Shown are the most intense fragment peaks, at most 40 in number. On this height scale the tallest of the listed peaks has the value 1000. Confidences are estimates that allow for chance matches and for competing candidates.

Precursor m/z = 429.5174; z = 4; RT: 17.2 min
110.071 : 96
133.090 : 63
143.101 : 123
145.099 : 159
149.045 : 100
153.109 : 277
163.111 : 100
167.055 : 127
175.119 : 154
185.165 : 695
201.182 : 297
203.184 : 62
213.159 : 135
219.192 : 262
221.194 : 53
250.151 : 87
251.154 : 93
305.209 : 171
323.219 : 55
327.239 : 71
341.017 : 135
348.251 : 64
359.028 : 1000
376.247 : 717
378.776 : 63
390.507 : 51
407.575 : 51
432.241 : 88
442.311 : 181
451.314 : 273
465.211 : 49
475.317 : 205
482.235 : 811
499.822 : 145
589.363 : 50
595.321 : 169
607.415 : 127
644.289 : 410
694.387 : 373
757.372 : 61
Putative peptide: [iTRAQ8plex]-AVNQDK[iTRAQ8plex]K[iTRAQ8plex], 99%
Mods: an iTRAQ 8-plex tag on the N-terminus, an iTRAQ 8-plex tag on K6 and an iTRAQ 8-plex tag on K7 | Molecular formula: C54[13C]21H131N20[15N]3O21 | Calculated monoisotopic mass: 1714.0505 Da | Bond coverage: 6 of 6 | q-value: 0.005
Interpreted peaks:
110.071 : 96 (?)
133.090 : 63 (?)
143.101 : 123 (?)
145.099 : 159 (?)
149.045 : 100 (?)
153.109 : 277 (?)
163.111 : 100 (?)
167.055 : 127 (?)
175.119 : 154 (?)
185.165 : 695 (?)
201.182 : 297 (?)
203.184 : 62 (?)
213.159 : 135 (?)
219.192 : 262 (?)
221.194 : 53 (?)
250.151 : 87 (?)
251.154 : 93 (?)
305.209 : 171 (intact tag)
323.219 : 55 (?)
327.239 : 71 (?)
341.017 : 135 (?)
348.251 : 64 (a1)
359.028 : 1000 (?)
376.247 : 717 (b1)
378.776 : 63 (?)
390.507 : 51 (?)
407.575 : 51 (?)
432.241 : 88 (?)
442.311 : 181 (y2(2+))
451.314 : 273 (y1)
465.211 : 49 (?)
475.317 : 205 (b2)
482.235 : 811 (?)
499.822 : 145 (y3(2+))
589.363 : 50 (b3)
595.321 : 169 (?)
607.415 : 127 (?)
644.289 : 410 (?)
694.387 : 373 (?)
757.372 : 61 (?)

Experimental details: This one is from Penaeus vannamei. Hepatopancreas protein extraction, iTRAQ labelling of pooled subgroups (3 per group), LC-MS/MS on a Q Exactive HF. Recorded for this sample: material: hepatopancreas; treatment: white spot syndrome virus infection; time: 12 h post infection. Protease: trypsin. Run on Q Exactive HF.